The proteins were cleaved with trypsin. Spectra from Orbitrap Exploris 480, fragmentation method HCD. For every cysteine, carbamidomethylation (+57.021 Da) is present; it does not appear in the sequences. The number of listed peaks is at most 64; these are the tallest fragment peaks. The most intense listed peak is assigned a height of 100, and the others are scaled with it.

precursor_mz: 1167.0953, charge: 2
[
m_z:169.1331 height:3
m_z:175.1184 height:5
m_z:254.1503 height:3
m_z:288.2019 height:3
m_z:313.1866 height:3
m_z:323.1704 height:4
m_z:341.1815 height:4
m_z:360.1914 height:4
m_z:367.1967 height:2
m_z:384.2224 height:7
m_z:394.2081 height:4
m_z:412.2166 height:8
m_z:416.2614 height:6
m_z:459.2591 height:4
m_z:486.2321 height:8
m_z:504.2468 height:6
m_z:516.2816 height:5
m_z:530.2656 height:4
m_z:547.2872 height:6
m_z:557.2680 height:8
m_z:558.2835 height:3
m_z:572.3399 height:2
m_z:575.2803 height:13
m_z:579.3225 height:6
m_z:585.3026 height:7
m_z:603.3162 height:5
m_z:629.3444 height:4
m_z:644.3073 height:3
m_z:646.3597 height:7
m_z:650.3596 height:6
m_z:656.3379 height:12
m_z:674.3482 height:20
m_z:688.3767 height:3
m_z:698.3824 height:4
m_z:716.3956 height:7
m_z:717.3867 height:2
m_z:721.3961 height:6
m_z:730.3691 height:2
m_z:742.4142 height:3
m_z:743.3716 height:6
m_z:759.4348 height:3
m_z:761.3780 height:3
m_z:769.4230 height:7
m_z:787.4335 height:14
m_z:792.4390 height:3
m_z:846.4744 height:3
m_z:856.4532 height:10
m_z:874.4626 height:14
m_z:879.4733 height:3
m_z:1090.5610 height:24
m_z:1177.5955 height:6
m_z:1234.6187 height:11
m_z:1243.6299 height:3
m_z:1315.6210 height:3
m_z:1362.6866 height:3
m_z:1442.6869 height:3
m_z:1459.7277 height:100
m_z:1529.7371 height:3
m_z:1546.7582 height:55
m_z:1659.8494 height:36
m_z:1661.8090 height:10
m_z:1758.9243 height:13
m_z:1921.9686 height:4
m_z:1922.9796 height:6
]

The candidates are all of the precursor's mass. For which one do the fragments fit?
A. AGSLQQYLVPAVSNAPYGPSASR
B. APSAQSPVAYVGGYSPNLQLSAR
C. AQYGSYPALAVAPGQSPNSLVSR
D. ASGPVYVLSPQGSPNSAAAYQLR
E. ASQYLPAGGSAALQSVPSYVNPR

Option D.

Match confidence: 0.99
Peak labels: 175.1184 y1 | 288.2019 y2 | 416.2614 y3 | 579.3225 y4 | 650.3596 y5 | 721.3961 y6 | 792.4390 y7 | 879.4733 y8 | 1090.5610 y10 | 1177.5955 y11 | 1234.6187 y12 | 1362.6866 y13 | 1459.7277 y14 | 730.3691 y14^2 | 1546.7582 y15 | 1659.8494 y16 | 1758.9243 y17 | 1921.9686 y18 | 412.2166 b5 | 575.2803 b6 | 674.3482 b7 | 787.4335 b8 | 874.4626 b9 | 1243.6299 b13 | 1442.6869 y14-NH3 | 1529.7371 y15-NH3 | 394.2081 b5-H2O | 557.2680 b6-H2O | 656.3379 b7-H2O | 769.4230 b8-H2O | 856.4532 b9-H2O | 384.2224 a5 | 547.2872 a6 | 759.4348 a8 | 846.4744 a9 | 254.1503 int. GPV | 341.1815 int. SGPV | 360.1914 int. PVY | 459.2591 int. PVYV | 572.3399 int. PVYVL | 1922.9796 y18 M+1